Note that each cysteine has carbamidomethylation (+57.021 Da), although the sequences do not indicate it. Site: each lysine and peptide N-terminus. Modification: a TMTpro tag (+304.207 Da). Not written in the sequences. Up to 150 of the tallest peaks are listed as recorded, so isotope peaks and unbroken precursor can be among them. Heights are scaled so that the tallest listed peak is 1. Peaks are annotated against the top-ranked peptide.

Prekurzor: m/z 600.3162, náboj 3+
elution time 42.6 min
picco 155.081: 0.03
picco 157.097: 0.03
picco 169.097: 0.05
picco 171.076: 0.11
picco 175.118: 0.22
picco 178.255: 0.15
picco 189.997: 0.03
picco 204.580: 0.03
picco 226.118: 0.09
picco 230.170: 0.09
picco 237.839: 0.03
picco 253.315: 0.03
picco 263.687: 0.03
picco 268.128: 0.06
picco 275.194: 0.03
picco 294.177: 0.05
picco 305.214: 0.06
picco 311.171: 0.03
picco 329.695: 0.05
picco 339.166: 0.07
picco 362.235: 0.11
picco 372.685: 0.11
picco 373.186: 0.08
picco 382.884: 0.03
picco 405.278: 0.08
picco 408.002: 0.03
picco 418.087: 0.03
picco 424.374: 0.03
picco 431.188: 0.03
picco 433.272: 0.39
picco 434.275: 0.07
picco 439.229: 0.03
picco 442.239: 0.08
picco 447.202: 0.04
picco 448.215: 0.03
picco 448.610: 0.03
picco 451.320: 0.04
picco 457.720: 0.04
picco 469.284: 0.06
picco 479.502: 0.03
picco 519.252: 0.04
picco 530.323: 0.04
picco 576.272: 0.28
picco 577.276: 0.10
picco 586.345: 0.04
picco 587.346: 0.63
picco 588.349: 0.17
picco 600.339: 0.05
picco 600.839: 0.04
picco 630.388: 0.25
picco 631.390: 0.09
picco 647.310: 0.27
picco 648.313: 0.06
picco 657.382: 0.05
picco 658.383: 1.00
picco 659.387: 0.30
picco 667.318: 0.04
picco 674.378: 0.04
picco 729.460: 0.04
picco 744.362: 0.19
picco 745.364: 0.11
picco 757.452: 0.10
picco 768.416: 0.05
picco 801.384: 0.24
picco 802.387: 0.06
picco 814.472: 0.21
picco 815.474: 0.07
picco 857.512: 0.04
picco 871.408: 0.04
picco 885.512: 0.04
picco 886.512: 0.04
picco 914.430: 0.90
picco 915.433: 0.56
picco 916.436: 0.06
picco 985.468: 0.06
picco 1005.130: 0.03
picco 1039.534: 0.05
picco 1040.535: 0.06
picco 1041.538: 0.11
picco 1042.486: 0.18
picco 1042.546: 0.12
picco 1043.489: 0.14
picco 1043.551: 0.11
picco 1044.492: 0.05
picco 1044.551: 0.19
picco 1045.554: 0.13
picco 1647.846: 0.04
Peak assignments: {"175.12": "y1", "448.22": "y4", "519.25": "y5", "576.27": "y6", "647.31": "y7", "744.36": "y8", "372.69": "y8++", "801.38": "y9", "914.43": "y10", "457.72": "y10++", "985.47": "y11", "1042.49": "y12", "362.24": "b1", "433.27": "b2", "530.32": "b3", "587.35": "b4", "658.38": "b5", "757.45": "b6", "814.47": "b7", "885.51": "b8", "431.19": "y4-NH3", "405.28": "a2", "630.39": "a5", "729.46": "a6", "857.51": "a8", "155.08": "int(PG)", "157.10": "int(VG)", "169.10": "int(AP)", "171.08": "int(P[Oxidation]G)", "226.12": "int(APG)", "268.13": "int(P[Oxidation]GP)", "339.17": "int(AP[Oxidation]GP)", "305.21": "whole tag", "373.19": "y8++ isotope", "434.28": "b2 isotope", "577.28": "y6 isotope", "588.35": "b4 isotope", "631.39": "a5 isotope", "648.31": "y7 isotope", "659.39": "b5 isotope", "745.36": "y8 isotope", "802.39": "y9 isotope", "815.47": "b7 isotope", "886.51": "b8 isotope", "915.43": "y10 isotope", "916.44": "y10 2nd isotope", "1043.49": "y12 isotope", "1044.49": "y12 2nd isotope"}
Suggested sequence: GAPGAVGAP[Oxidation]GPAGATGDR
Confidence: 90%
Mods: oxidation on P9 | Formula: C69[13C]7H124N22[15N]2O26 | Theoretical neutral mass: 1797.9294 Da | Precursor mass error: -1.5 ppm | Matched intensity: 79% | Bond coverage: 15 of 17 | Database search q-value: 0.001 | Protein's organism: Homo sapiens | Order not shown by the fragments: T15-D17

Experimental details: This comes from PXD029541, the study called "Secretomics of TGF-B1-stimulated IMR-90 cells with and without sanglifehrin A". The sample under study is from Homo sapiens. Sample details: strain: IMR-90; material: lung fibroblast culture supernatant (secretome); method: TMT multiplexed, Orbitrap Fusion Lumos; extract: tryptic peptides. Digest: trypsin.